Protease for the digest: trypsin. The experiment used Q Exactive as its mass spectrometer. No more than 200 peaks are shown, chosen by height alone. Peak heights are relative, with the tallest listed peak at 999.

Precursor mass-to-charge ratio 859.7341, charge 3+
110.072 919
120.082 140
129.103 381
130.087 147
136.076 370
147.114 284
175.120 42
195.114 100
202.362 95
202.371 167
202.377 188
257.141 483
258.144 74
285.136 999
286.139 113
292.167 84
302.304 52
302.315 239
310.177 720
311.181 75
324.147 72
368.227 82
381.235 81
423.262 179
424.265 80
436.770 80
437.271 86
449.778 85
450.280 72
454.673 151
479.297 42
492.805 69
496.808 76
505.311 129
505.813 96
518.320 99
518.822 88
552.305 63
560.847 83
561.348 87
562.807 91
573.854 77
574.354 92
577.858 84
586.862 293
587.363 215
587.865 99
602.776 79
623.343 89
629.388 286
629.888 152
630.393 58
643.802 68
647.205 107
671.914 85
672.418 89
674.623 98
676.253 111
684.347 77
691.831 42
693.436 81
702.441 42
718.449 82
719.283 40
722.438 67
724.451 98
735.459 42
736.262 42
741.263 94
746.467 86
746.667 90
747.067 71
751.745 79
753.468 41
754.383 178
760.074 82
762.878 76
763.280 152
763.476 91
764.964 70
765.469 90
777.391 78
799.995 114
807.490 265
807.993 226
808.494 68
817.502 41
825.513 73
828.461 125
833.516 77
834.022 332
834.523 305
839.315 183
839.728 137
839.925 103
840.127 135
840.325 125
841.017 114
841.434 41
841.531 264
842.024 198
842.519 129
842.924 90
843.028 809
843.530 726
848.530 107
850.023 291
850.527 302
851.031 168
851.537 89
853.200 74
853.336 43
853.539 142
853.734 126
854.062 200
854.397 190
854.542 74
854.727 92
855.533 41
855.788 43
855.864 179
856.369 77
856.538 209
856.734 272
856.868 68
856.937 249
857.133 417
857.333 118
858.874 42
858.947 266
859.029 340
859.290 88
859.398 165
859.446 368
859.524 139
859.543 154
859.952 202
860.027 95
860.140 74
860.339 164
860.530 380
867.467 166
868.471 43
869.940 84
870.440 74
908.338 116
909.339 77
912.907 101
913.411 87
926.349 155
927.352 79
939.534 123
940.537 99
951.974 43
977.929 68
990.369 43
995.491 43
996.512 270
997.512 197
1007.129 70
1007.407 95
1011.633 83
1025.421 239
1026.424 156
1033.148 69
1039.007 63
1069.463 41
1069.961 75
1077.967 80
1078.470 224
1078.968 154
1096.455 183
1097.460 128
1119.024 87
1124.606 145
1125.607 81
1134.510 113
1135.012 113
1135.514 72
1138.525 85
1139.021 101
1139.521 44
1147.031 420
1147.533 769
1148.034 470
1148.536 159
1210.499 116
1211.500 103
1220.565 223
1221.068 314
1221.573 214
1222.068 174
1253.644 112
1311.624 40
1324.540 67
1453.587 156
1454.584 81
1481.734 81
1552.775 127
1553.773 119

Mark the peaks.
| m/z | ion |
|---|---|
| 147.114 | y1 +K |
| 310.177 | y2 +Y |
| 423.262 | y3 +I |
| 552.305 | y4 +E |
| 623.343 | y5 +A |
| 754.383 | y6 +M |
| 867.467 | y7 +I |
| 996.512 | y8 +E |
| 1124.606 | y9 +K |
| 562.807 | y9++ |
| 1253.644 | y10 +E |
| 684.347 | y11++ +N |
| 1481.734 | y12 +N |
| 1552.775 | y13 +A |
| 869.940 | y15++ +SV |
| 1147.031 | y20++ |
| 1220.565 | y21++ +F |
| 285.136 | b2 +HF |
| 676.253 | b6 |
| 839.315 | b7 +Y |
| 926.349 | b8 +S |
| 1025.421 | b9 +V |
| 1096.455 | b10 +A |
| 1210.499 | b11 +N |
| 1324.540 | b12 +N |
| 1453.587 | b13 +E |
| 855.864 | b15++ +KE |
| 977.929 | b17++ +IM |
| 1077.967 | b19++ +AE |
| 1134.510 | b20++ +I |
| 129.103 | y1-H2O |
| 130.087 | y1-NH3 |
| 292.167 | y2-H2O |
| 1138.525 | y20-NH3++ |
| 324.147 | b3-H2O |
| 908.338 | b8-H2O |
| 454.673 | b8-H2O++ |
| 1007.407 | b9-H2O |
| 1069.463 | b19-NH3++ |
| 257.141 | a2 |
| 853.734 | prec-H2O+++ |
| 258.144 | internal EK |
| 110.072 | H immonium |
| 120.082 | F immonium |
| 136.076 | Y immonium |
| 286.139 | b2 M+1 |
| 311.181 | y2 M+1 |
| 424.265 | y3 M+1 |
| 854.062 | prec-H2O+++ M+1 |
| 854.397 | prec-H2O+++ M+2 |
| 854.727 | prec-H2O+++ M+3 |
| 856.369 | b15++ M+1 |
| 856.868 | b15++ M+2 |
| 868.471 | y7 M+1 |
| 870.440 | y15++ M+1 |
| 909.339 | b8-H2O M+1 |
| 927.352 | b8 M+1 |
| 997.512 | y8 M+1 |
| 1026.424 | b9 M+1 |
| 1069.961 | b19-NH3++ M+1 |
| 1097.460 | b10 M+1 |
| 1125.607 | y9 M+1 |
| 1135.012 | b20++ M+1 |
| 1135.514 | b20++ M+2 |
| 1139.021 | y20-NH3++ M+1 |
| 1139.521 | y20-NH3++ M+2 |
| 1147.533 | y20++ M+1 |
| 1148.034 | y20++ M+2 |
| 1148.536 | y20++ M+3 |
| 1211.500 | b11 M+1 |
| 1221.068 | y21++ M+1 |
| 1221.573 | y21++ M+2 |
| 1222.068 | y21++ M+3 |
| 1454.584 | b13 M+1 |
| 1553.773 | y13 M+1 |

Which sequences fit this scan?
HFGC(+57.02)SSYSVANNEKEIMAEIYK
Confidence in the match: very strong, 99%
Could also be: none

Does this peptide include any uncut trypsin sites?
The count is 1, after K14.

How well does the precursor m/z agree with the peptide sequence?
The calculated m/z is 859.7298, so the error is +5.0 ppm.